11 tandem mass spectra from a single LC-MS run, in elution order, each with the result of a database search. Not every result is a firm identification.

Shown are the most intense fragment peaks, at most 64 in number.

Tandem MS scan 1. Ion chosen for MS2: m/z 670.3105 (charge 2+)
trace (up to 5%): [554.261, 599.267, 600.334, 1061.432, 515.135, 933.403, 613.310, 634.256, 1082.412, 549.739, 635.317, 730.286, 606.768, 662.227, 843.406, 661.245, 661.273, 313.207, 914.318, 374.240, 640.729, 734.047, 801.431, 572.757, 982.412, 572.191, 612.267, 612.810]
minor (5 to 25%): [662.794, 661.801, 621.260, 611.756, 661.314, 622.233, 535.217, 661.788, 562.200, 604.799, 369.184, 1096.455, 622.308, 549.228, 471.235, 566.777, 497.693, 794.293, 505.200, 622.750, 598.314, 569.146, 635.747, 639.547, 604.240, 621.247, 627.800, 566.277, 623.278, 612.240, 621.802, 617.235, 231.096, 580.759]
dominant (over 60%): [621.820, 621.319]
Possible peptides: {"RRS[+79.9663]PEEFNPK": "high"}
Calculated mass: 1338.6082 Da | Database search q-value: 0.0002 | Organism: Homo sapiens
Peak annotations:
b_2: 313.207
b_6-H3PO4++: 369.184
y_8-H2O++: 505.200
p-H3PO4++: 621.319
p-H3PO4++ 13C: 621.820
p-H2O++: 661.314
p-NH3++: 661.801
b_7: 982.412
b_8: 1096.455

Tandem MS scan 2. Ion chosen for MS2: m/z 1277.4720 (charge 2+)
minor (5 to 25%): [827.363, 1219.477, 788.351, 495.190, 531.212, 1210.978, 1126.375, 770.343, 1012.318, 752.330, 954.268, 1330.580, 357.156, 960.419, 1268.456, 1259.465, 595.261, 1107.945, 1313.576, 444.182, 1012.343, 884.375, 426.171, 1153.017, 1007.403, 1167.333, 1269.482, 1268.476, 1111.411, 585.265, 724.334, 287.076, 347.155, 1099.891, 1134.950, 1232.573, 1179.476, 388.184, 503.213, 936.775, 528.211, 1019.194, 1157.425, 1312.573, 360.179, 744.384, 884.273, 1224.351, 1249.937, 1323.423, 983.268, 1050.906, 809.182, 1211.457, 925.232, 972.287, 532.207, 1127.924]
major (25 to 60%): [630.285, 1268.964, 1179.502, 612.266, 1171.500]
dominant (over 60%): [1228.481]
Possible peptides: {"GGGAGGSSVGTGGGGTGGVGGGAGS[+79.9663]EDS[+79.9663]GDR": "high"}
Calculated mass: 2552.9402 Da | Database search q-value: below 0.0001 | Organism: Homo sapiens
Peak annotations:
b_6: 357.156
b_7-H2O: 426.171
b_7: 444.182
b_8: 531.212
b_9-H2O: 612.266
b_9: 630.285
b_11-H2O: 770.343
b_11: 788.351
b_12-H2O: 827.363
y_8-H3PO4: 884.273
b_13-H2O: 884.375
y_7: 925.232
y_10-H3PO4: 1012.343
y_12-H3PO4: 1126.375
y_26++: 1127.924
y_11: 1167.333
y_29-H2O++: 1211.457
y_12: 1224.351
p-H3PO4++: 1228.481
p-H2O++: 1268.476
p-NH3++: 1268.964
b_19-H2O: 1312.573
b_19-H2O 13C: 1313.576
y_13: 1323.423
b_19: 1330.580

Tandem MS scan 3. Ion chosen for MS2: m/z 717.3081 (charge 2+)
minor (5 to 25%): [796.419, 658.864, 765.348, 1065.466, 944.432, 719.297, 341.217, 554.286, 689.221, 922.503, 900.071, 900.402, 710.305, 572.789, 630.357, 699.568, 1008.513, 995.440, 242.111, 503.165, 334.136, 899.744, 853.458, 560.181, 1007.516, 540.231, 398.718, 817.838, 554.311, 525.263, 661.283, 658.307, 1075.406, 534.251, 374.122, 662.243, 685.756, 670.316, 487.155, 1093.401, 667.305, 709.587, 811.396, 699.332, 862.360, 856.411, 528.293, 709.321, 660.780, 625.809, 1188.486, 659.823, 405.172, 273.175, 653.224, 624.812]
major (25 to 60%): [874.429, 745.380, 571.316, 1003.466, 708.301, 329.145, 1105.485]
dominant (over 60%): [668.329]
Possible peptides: {"SPGSPVGEGTGS[+79.9663]PPK": "moderate", "SPGSPVGEGT[+79.9663]GSPPK": "very low"}
The peaks do not settle the modification site.
Organism: Homo sapiens
Peak annotations for the leading candidate:
b_3: 242.111
b_4: 329.145
y_3: 341.217
b_6: 525.263
y_14-H3PO4++: 624.812
p-H3PO4++: 668.329
p-H2O++: 708.301
y_9-H3PO4: 811.396
b_12-H3PO4: 995.440
y_11-H3PO4: 1007.516
y_11-H3PO4 13C: 1008.513
b_12-H2O: 1075.406
b_12: 1093.401
y_11: 1105.485

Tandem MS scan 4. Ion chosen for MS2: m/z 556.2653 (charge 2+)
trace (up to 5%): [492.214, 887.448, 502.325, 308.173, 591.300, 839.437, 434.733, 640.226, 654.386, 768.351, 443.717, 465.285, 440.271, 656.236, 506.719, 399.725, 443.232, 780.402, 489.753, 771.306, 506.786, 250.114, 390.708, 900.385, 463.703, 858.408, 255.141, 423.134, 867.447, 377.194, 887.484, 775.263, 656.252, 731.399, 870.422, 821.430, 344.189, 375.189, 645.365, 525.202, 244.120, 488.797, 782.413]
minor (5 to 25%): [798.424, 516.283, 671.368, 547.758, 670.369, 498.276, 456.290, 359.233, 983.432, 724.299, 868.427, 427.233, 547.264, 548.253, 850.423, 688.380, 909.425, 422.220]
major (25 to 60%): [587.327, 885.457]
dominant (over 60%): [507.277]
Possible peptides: {"KSQT[+79.9663]MPALR": "very high"}
Calculated mass: 1110.5257 Da | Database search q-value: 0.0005 | Organism: Homo sapiens
Peak annotations:
b_3: 344.189
y_3: 359.233
b_4-H3PO4: 427.233
y_8-H3PO4++: 443.232
y_4: 456.290
y_8++: 492.214
p-H3PO4++: 507.277
b_4: 525.202
p-H2O++: 547.264
p-NH3++: 547.758
y_5: 587.327
b_5: 656.252
y_6-H3PO4: 670.369
y_6: 768.351
y_7-H3PO4: 798.424
b_8-H3PO4: 839.437
y_8-H3PO4: 885.457
y_8: 983.432

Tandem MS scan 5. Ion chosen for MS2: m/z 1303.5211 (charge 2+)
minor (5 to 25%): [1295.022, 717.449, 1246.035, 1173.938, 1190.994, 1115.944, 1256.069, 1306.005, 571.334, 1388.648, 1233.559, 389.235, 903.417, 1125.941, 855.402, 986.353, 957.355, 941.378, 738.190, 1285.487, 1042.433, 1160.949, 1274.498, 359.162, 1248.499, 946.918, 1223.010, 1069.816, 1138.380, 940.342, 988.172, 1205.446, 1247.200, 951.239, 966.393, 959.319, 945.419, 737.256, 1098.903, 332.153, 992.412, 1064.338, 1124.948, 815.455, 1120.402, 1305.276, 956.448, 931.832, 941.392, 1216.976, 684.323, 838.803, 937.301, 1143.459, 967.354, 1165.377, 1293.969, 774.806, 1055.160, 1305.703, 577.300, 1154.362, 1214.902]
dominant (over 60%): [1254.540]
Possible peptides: {"[-17.0265]-QNGSNDSDRYS[+79.9663]DNEEDSKIELK": "moderate", "[-17.0265]-QNGSNDSDRY[+79.9663]SDNEEDSKIELK": "very low"}
The peaks do not settle the modification site.
Organism: Homo sapiens
Peak annotations for the leading candidate:
y_3: 389.235
y_6: 717.449
y_7-NH3: 815.455
b_15-H3PO4++: 838.803
y_14++: 903.417
b_9-NH3: 940.342
b_9: 957.355
b_20-H3PO4++: 1124.948
b_20++: 1173.938
y_20++: 1190.994
p-H3PO4++: 1254.540
p-NH3++: 1295.022
y_12-H3PO4: 1388.648

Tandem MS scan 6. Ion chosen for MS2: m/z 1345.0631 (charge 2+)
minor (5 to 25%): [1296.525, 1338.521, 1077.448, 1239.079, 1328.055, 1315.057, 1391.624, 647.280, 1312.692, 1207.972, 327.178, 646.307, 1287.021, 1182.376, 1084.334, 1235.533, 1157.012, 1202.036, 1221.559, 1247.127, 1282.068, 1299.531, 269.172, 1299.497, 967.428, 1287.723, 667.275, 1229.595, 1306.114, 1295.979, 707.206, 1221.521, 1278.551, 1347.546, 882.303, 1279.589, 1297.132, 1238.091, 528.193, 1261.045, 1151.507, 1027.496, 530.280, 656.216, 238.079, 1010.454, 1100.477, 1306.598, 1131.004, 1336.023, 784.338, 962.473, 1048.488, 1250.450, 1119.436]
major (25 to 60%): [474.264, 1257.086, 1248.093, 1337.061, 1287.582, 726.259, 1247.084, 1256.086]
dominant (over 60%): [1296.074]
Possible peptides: {"TRS[+79.9663]WDSSSPVDRPEPEAAS[+79.9663]PTTR": "very low", "T[+79.9663]RSWDSSSPVDRPEPEAAS[+79.9663]PTTR": "very low"}
The peaks do not settle the modification site.
Peak annotations for the leading candidate:
b_3-H3PO4: 327.178
y_4: 474.264
b_5: 726.259
b_7-H2O: 882.303
y_21-NH3++: 1207.972
y_11: 1235.533
p-H3PO4++: 1296.074
y_12: 1391.624

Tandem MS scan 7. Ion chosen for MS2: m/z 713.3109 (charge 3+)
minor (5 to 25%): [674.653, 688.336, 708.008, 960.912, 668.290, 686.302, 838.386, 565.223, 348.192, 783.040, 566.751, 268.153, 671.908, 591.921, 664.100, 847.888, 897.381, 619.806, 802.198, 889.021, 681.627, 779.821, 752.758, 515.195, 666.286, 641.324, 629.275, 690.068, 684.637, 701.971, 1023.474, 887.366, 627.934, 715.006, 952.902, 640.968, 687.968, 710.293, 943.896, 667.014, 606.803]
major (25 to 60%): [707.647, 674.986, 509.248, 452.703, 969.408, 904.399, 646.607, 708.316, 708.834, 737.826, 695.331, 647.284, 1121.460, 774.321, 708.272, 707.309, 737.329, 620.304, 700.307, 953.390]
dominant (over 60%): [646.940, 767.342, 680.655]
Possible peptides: {"SLFFS[+79.9663]SKEDIHTSESESK": "moderate", "SLFFSS[+79.9663]KEDIHTSESESK": "very low"}
The peaks do not settle the modification site.
Organism: Homo sapiens
Peak annotations for the leading candidate:
b_3: 348.192
y_8++: 452.703
y_9++: 509.248
y_10++: 566.751
y_16+++: 646.607
y_6: 666.286
p-H3PO4+++: 680.655
b_11++: 686.302
y_12++: 695.331
p-H2O+++: 707.309
p-NH3+++: 707.647
y_7: 767.342
y_8-NH3: 887.366
y_8: 904.399
b_16-H2O++: 943.896
b_16++: 952.902
y_16-NH3++: 960.912
y_16++: 969.408
b_9-H3PO4: 1023.474
b_9: 1121.460

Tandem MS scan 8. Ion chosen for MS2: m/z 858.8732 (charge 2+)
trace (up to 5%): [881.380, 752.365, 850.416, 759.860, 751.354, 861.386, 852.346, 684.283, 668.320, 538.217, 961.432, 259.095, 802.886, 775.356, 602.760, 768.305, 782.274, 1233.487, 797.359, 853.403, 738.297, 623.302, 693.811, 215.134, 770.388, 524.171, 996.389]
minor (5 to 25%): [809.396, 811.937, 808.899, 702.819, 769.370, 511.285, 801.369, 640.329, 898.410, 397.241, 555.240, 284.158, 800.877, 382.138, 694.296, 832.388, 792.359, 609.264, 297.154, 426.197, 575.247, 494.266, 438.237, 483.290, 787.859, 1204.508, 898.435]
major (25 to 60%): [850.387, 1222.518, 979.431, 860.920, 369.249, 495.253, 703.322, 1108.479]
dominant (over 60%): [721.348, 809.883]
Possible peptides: {"TLS[+79.9663]INEEEPEGGFSK": "high", "T[+79.9663]LSINEEEPEGGFSK": "very low"}
The peaks do not settle the modification site.
Calculated mass: 1715.7291 Da | Organism: Homo sapiens
Peak annotations for the leading candidate:
b_3-H3PO4: 284.158
b_3: 382.138
b_4-H3PO4: 397.241
y_4: 438.237
y_5: 495.253
b_5-H3PO4: 511.285
int S[+79.9663]INE: 524.171
int PEGGFS: 575.247
y_11-H2O++: 602.760
b_5: 609.264
b_6-H3PO4: 640.329
y_13-H3PO4++: 702.819
y_13-H3PO4++ 13C: 703.322
y_7: 721.348
b_6: 738.297
b_7-H3PO4: 769.370
p-H3PO4++: 809.883
y_8-H2O: 832.388
y_8: 850.387
b_8-H3PO4: 898.410
y_9-H2O: 961.432
y_9: 979.431
b_8: 996.389
y_10: 1108.479
y_11-H2O: 1204.508
y_11: 1222.518

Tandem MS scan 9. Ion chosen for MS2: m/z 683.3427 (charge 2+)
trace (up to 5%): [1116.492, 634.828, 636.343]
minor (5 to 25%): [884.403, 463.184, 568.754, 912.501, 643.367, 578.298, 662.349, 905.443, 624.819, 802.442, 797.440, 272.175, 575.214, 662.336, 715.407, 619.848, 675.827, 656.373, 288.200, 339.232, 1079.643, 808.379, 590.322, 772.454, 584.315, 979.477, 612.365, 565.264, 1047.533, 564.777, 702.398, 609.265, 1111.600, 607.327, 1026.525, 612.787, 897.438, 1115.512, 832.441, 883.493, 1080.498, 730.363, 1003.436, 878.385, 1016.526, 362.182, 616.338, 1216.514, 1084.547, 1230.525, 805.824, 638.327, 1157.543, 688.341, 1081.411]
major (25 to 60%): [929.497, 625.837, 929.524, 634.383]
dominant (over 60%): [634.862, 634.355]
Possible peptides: {"RLS[+79.9663]PLEALSSGR": "high"}
Calculated mass: 1364.6813 Da | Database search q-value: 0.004 | Organism: Homo sapiens
Peak annotations:
y_6: 590.322
p-H3PO4++: 634.355
p-H3PO4++ 13C: 634.862
y_8: 832.441
y_9: 929.497
b_9: 1047.533
y_11-H3PO4: 1111.600

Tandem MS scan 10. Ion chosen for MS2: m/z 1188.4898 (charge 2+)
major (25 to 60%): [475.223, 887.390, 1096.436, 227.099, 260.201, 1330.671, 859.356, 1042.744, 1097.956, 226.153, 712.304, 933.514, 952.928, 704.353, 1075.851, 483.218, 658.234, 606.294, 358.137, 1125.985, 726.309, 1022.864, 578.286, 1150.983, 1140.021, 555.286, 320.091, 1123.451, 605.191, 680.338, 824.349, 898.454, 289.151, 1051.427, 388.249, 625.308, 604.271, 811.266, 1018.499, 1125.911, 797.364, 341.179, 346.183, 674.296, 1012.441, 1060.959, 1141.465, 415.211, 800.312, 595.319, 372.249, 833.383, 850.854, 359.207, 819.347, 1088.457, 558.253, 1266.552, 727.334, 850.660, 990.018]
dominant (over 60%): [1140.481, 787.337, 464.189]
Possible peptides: {"ANAPEMLSDGEYIS[+79.9663]DVEEGNR": "high"}
Calculated mass: 2374.9625 Da | Organism: Homo sapiens
Peak annotations:
y_3: 346.183
y_4: 475.223
b_5: 483.218
y_5: 604.271
b_7: 727.334
y_8-H3PO4: 887.390
y_18-H2O++: 1051.427

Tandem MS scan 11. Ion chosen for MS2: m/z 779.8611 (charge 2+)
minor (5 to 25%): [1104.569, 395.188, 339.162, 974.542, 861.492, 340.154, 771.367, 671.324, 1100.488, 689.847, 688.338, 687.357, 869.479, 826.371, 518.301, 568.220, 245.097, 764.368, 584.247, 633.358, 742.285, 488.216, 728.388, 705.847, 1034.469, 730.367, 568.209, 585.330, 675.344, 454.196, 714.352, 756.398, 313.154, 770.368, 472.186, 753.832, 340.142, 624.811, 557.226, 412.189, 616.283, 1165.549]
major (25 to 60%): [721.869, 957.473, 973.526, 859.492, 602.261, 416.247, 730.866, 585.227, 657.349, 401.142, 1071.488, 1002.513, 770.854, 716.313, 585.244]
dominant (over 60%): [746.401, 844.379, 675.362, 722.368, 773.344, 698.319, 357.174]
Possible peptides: {"QDLMNIAGTTLSS[+79.9663]K": "low", "QDLMNIAGTTLS[+79.9663]SK": "low"}
The peaks do not settle the modification site.
Organism: Homo sapiens
Peak annotations for the leading candidate:
b_3-H2O: 339.162
b_3-NH3: 340.154
b_3: 357.174
y_3: 401.142
y_4-H3PO4: 416.247
b_4: 488.216
b_5-H2O: 584.247
b_5-NH3: 585.227
b_5: 602.261
y_7-H3PO4: 675.362
b_6-NH3: 698.319
y_6: 716.313
p-H3PO4++: 730.866
y_8-H3PO4: 746.401
p-H2O++: 770.854
y_7: 773.344
b_8-NH3: 826.371
y_8: 844.379
y_9-H3PO4: 859.492
y_9: 957.473
y_10-H3PO4: 973.526
y_10: 1071.488
y_11-H3PO4: 1104.569

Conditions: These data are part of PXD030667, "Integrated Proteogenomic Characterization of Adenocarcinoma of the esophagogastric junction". The sample analysed here came from Homo sapiens. The proteins underwent trypsin digestion. The data come from autoflex.